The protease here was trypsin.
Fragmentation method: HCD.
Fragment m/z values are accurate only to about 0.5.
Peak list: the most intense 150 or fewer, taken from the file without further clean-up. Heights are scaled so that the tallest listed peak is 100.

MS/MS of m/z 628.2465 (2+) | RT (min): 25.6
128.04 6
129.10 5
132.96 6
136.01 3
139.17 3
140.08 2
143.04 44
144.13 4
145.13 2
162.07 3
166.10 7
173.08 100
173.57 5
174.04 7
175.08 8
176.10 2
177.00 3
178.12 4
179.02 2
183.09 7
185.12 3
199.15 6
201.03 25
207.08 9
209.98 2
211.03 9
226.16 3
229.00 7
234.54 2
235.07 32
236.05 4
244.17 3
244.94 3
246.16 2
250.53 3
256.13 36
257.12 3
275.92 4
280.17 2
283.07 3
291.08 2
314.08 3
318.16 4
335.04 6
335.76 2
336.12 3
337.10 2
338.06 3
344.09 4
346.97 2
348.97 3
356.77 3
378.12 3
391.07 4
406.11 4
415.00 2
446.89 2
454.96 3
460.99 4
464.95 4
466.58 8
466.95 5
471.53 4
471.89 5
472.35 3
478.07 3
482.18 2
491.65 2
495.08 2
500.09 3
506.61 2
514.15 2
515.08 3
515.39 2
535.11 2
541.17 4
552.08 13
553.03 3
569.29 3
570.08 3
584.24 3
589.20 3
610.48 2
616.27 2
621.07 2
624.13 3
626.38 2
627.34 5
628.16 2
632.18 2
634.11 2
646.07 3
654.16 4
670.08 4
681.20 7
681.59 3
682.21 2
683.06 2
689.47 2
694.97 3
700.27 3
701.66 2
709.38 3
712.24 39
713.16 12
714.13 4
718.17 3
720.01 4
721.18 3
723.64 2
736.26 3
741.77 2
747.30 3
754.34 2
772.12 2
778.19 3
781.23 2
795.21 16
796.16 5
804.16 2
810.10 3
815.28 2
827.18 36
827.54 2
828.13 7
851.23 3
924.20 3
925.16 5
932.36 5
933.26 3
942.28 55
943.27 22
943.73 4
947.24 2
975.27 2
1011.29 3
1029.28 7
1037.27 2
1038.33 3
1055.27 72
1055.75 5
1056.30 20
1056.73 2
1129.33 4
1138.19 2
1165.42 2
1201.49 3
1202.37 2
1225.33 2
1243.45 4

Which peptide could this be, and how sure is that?
TVLDDC(cam)GC(cam)C(cam)R [firm, 99%]

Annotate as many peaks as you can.
173.08 is a2 | 175.08 is y1 | 183.09 is b2-H2O | 201.03 is b2 | 314.08 is b3 | 335.04 is y2 | 478.07 is y3-NH3 | 495.08 is y3 | 535.11 is y4-NH3 | 552.08 is y4 | 553.03 is y4 isotope | 712.24 is y5 | 713.16 is y5 isotope | 827.18 is y6 | 924.20 is y7-H2O | 925.16 is y7-NH3 | 942.28 is y7 | 943.27 is y7 isotope | 1037.27 is y8-H2O | 1055.27 is y8

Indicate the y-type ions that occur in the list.
y1, y2, y3, y4, y5, y6, y7 and y8.

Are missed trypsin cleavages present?
Missed cleavages: none.

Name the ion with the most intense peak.
m/z 173.08 represents a2, namely the first 2 residues (TV), charge 1+, minus CO.